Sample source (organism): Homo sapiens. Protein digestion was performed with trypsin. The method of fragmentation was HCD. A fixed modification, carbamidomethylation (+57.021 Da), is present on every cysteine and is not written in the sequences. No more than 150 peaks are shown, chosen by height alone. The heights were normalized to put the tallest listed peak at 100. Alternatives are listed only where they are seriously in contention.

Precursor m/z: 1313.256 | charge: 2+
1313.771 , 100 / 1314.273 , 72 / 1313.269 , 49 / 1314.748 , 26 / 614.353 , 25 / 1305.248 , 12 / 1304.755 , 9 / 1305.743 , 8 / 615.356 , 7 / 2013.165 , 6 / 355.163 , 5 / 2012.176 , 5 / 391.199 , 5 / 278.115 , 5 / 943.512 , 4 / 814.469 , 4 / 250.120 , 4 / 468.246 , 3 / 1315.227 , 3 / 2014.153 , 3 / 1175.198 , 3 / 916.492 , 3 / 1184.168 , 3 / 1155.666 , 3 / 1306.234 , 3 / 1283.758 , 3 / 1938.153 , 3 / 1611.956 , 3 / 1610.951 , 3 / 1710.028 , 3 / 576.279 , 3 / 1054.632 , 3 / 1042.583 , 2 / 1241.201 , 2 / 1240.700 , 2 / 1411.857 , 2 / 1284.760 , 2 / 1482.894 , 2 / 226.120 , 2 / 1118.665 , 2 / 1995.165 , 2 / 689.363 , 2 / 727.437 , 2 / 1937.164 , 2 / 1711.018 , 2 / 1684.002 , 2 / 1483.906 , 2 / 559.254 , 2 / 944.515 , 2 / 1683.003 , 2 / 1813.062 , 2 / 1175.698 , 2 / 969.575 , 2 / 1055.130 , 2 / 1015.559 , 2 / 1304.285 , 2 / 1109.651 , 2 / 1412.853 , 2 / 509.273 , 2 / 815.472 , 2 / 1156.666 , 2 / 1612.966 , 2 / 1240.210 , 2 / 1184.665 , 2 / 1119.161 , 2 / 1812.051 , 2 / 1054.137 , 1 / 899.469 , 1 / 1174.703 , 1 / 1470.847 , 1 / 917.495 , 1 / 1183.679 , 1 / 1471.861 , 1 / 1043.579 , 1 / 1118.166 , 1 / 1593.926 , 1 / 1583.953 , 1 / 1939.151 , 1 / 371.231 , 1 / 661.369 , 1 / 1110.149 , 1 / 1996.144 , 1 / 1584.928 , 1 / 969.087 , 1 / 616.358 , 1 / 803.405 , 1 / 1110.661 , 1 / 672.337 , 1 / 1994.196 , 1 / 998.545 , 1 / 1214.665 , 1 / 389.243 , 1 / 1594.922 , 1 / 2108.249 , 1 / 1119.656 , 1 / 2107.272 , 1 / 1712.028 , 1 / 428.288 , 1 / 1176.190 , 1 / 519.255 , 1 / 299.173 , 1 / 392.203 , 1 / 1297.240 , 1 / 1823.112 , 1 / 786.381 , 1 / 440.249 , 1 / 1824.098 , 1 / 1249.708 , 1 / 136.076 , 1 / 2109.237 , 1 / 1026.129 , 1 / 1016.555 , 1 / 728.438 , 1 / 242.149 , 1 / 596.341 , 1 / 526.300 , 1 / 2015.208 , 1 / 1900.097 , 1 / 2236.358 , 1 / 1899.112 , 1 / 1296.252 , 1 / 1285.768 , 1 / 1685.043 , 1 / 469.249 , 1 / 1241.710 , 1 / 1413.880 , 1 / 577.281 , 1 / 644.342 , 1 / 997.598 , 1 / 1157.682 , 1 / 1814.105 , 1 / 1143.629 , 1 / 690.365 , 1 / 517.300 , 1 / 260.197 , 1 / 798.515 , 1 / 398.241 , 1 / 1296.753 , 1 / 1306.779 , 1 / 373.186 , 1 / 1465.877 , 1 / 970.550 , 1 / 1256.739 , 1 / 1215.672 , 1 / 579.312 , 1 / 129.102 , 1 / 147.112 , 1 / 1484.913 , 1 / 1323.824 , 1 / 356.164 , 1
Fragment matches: 147.112: y1 +K | 260.197: y2 +I | 389.243: y3 +E | 517.300: y4 +Q | 614.353: y5 +P | 727.437: y6 +L | 814.469: y7 +S | 943.512: y8 +E | 1042.583: y9 +V | 1155.666: y10 +L | 1283.758: y11 +K | 1411.857: y12 +K | 1482.894: y13 +A | 1610.951: y14 +Q | 1710.028: y15 +V | 1823.112: y16 +L | 1937.164: y17 +N | 969.087: y17^2 | 2107.272: y19 +GI | 1054.137: y19^2 | 1118.166: y20^2 +Q | 1174.703: y21^2 +I | 278.115: b2 +NY | 391.199: b3 +I | 519.255: b4 +Q | 576.279: b5 +G | 689.363: b6 +I | 803.405: b7 +N | 916.492: b8 +L | 1015.559: b9 +V | 1143.629: b10 +Q | 1214.665: b11 +A | 1470.847: b13 +KK | 1583.953: b14 +L | 1683.003: b15 +V | 1812.051: b16 +E | 2012.176: b18 +SL | 1183.679: b21^2 +PQE | 1240.210: b22^2 +I | 129.102: y1-H2O | 371.231: y3-H2O | 596.341: y5-H2O | 1465.877: y13-NH3 | 1593.926: y14-NH3 | 1109.651: y20-NH3^2 | 373.186: b3-H2O | 559.254: b5-NH3 | 672.337: b6-NH3 | 786.381: b7-NH3 | 899.469: b8-NH3 | 998.545: b9-NH3 | 1995.165: b18-NH3 | 250.120: a2 | 661.369: a6 | 1304.755: parent-NH3^2 | 226.120: int PQ | 242.149: int IQ | 299.173: int IQG | 355.163: int PQE | 398.241: int GINL | 468.246: int LPQE | 136.076: Y immonium | 356.164: int PQE M+1 | 392.203: b3 M+1 | 469.249: int LPQE M+1 | 577.281: b5 M+1 | 615.356: y5 M+1 | 616.358: y5 M+2 | 690.365: b6 M+1 | 728.438: y6 M+1 | 815.472: y7 M+1 | 917.495: b8 M+1 | 944.515: y8 M+1 | 1016.555: b9 M+1 | 1043.579: y9 M+1 | 1054.632: y19^2 M+1 | 1055.130: y19^2 M+2 | 1110.149: y20-NH3^2 M+1 | 1118.665: y20^2 M+1 | 1119.161: y20^2 M+2 | 1119.656: y20^2 M+3 | 1156.666: y10 M+1 | 1175.198: y21^2 M+1 | 1175.698: y21^2 M+2 | 1176.190: y21^2 M+3 | 1215.672: b11 M+1 | 1284.760: y11 M+1 | 1285.768: y11 M+2 | 1305.248: parent-NH3^2 M+1 | 1305.743: parent-NH3^2 M+2 | 1306.234: parent-NH3^2 M+3 | 1412.853: y12 M+1 | 1471.861: b13 M+1 | 1483.906: y13 M+1 | 1484.913: y13 M+2 | 1594.922: y14-NH3 M+1 | 1611.956: y14 M+1 | 1612.966: y14 M+2 | 1684.002: b15 M+1 | 1711.018: y15 M+1 | 1712.028: y15 M+2 | 1813.062: b16 M+1 | 1938.153: y17 M+1 | 1939.151: y17 M+2 | 2013.165: b18 M+1 | 2014.153: b18 M+2
Peptide call: NYIQGINLVQAKKLVESLPQEIK, 99%
Molecular formula: C119H201N31O35
Calculated mass: 2624.4901 Da
Share of listed intensity explained: 45%
Cleavages seen: 21 of 22
Protein: Large ribosomal subunit protein bL12m (MRPL12, P52815)
Measured neutral mass: 2624.497 Da
Residues the ladder does not order: N1-Y2